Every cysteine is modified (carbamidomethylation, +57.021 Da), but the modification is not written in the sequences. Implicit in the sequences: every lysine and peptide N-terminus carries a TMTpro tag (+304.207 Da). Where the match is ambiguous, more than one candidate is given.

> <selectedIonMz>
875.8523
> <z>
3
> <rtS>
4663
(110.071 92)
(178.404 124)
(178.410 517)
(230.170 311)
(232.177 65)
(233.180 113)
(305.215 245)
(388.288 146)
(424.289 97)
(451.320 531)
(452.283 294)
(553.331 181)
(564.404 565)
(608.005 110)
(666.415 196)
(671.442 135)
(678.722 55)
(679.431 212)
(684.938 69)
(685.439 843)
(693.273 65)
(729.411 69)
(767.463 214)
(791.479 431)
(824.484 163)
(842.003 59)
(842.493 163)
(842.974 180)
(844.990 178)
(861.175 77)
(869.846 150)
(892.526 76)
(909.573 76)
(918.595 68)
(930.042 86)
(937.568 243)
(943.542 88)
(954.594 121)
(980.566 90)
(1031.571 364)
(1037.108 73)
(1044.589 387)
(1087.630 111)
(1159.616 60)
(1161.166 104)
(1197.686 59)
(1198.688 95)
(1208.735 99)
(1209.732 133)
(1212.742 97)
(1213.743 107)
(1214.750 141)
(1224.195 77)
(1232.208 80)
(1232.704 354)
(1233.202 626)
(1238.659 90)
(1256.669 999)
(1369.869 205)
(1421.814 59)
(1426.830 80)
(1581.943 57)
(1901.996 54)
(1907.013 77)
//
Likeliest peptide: FTLTGLKPDTTYDIK - 99%
Mods: only the fixed ones | Formula: C103[13C]21H200N20[15N]6O34 | Monoisotopic mass: 2624.5247 Da | Bond coverage: 14 of 14 | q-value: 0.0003 | Protein match: Receptor-type tyrosine-protein phosphatase F (PTPRF, P10586) | Residues: 973-987
Identified fragments: tag ion at 305.22; a1 at 424.29; y1 at 451.32; b1 at 452.28; b2 at 553.33; y2 at 564.40; b3 at 666.42; y3 at 679.43; b7++ at 685.44; int. PDTTYD at 693.27; b4 at 767.46; b9++ at 791.48; b5 at 824.48; b10++ at 842.00; y4 at 842.49; y9++ at 844.99; precursor-H2O+++ at 869.85; b11++ at 892.53; a6 at 909.57; y11++ at 930.04; b6 at 937.57; y5 at 943.54; y12++ at 980.57; b13++ at 1031.57; y13++ at 1037.11; y6 at 1044.59; y14++ at 1087.63; y7 at 1159.62; y8-H2O at 1238.66; y8 at 1256.67; b7 at 1369.87; b9 at 1581.94

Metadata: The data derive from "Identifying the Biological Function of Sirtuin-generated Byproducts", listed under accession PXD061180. Sample source (organism): Homo sapiens. The sample: strain: HCT116; material: cell lysate; extract: soluble fraction after 48-58 °C heat gradient; multiplexed treatments: water control, O-acetyl-ADP-ribose, ADP-ribose, nicotinamide, NAD, AMP (1 mM each). For digestion, trypsin was used. Note that the data were acquired on Orbitrap Fusion Lumos with HCD fragmentation.